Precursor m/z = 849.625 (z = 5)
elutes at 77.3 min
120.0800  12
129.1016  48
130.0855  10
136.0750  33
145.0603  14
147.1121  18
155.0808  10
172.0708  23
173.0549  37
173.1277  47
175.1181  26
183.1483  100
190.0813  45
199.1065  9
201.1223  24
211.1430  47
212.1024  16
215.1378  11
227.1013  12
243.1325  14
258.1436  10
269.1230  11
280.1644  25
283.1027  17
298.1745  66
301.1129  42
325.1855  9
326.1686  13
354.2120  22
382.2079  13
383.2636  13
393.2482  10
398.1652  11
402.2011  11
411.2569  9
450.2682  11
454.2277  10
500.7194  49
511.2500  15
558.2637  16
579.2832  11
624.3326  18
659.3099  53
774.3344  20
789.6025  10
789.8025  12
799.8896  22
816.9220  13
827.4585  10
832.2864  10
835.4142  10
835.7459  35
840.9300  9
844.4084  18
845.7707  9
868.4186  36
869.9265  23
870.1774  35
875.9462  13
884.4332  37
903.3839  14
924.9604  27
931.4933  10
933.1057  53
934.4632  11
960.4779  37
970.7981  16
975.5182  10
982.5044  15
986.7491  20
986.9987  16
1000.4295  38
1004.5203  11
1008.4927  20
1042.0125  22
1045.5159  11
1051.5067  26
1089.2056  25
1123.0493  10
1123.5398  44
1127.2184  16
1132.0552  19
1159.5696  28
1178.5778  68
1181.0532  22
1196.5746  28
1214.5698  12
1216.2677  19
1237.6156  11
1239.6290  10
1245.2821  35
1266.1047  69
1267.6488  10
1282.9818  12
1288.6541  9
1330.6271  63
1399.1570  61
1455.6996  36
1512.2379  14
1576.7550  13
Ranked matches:
  DGQPLSLGPNIEIIHEGLDYYALHIRDTLPEDTGYYR - very high, 99%
Modified residues: none
Formula: C191H287N49O61
Bond coverage: 29 of 36
From protein: Titin (TTN, Q8WZ42)
Protein positions: 32758-32794
Species: Homo sapiens
Precursor neutral mass: 4243.089 Da
Order taken from the database: D1-G2, G17-L18, I25-D27, T28-L29, G34-Y36
Peaks accounted for: 136.0750 [immonium Y], 145.0603 [a2], 155.0808 [internal GP], 173.0549 [b2], 173.1277 [internal LS-CO], 175.1181 [y1], 183.1483 [internal PL-CO], 199.1065 [internal PE-CO], 201.1223 [internal LS], 211.1430 [internal PL], 212.1024 [internal PN], 215.1378 [internal TL], 227.1013 [internal PE], 243.1325 [internal IE], 258.1436 [internal SLG], 269.1230 [internal GPN], 280.1644 [internal PLS-H2O], 283.1027 [b3-H2O], 298.1745 [internal PLS], 301.1129 [b3], 325.1855 [internal PNI], 382.2079 [internal LGPN], 398.1652 [b4], 411.2569 [internal PLSL], 454.2277 [internal PNIE], 500.7194 [y8++], 511.2500 [b5], 558.2637 [y4], 579.2832 [y14+++], 659.3099 [y5], 774.3344 [y6], 789.6025 [y34^5], 789.8025 [y34^5 isotope], 799.8896 [y13++], 844.4084 [y21+++], 868.4186 [y14++], 903.3839 [y7], 924.9604 [y15++], 933.1057 [y23+++], 960.4779 [y16++], 970.7981 [y24+++], 1000.4295 [y8], 1008.4927 [y25+++], 1042.0125 [y17++], 1051.5067 [y26+++], 1089.2056 [y27+++], 1123.5398 [y18++], 1127.2184 [y28+++], 1159.5696 [y29+++], 1178.5778 [y30+++], 1181.0532 [y19++], 1214.5698 [y10], 1216.2677 [y31+++], 1245.2821 [y32+++], 1266.1047 [y21++], 1282.9818 [y33+++], 1330.6271 [y22++], 1399.1570 [y23++], 1455.6996 [y24++], 1512.2379 [y25++], 1576.7550 [y26++]

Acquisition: The sample under study is from Homo sapiens. enzyme=trypsin. The data were collected using HCD fragmentation.